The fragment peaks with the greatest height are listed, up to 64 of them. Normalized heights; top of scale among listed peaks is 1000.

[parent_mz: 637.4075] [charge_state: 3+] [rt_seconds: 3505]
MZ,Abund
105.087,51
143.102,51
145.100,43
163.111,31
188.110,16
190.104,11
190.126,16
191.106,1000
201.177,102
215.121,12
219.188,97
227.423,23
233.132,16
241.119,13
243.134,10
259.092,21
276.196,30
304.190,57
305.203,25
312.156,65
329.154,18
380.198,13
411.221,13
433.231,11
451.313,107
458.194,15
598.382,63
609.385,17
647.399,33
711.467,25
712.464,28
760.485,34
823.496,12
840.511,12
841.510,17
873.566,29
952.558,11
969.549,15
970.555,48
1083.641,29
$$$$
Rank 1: [iTRAQ8plex]-ATIGILITTIASK[iTRAQ8plex]
Confidence: 90%
Runners-up: nothing close
Modifications: an iTRAQ 8-plex tag on the N-terminus and an iTRAQ 8-plex tag on K13
Monoisotopic mass: 1909.2073 Da
Mass error: -3.5 ppm
Explained intensity: 10%
Backbone bonds with an ion: 5 of 12
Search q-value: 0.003
Neutral mass: 1909.201 Da
Residues the ladder does not order: A1-G4, I7-I10, A11-S12
Explained peaks: 451.313 (y1) | 760.485 (b5) | 647.399 (b4) | 873.566 (b6) | 609.385 (y3)

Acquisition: The specimen is from Capra hircus. Sample conditions: strain: Anhui white goat; material: ovary; itraq mix: prepubertal and pubertal ovaries. Proteins were digested with trypsin. MS used: Q Exactive HF.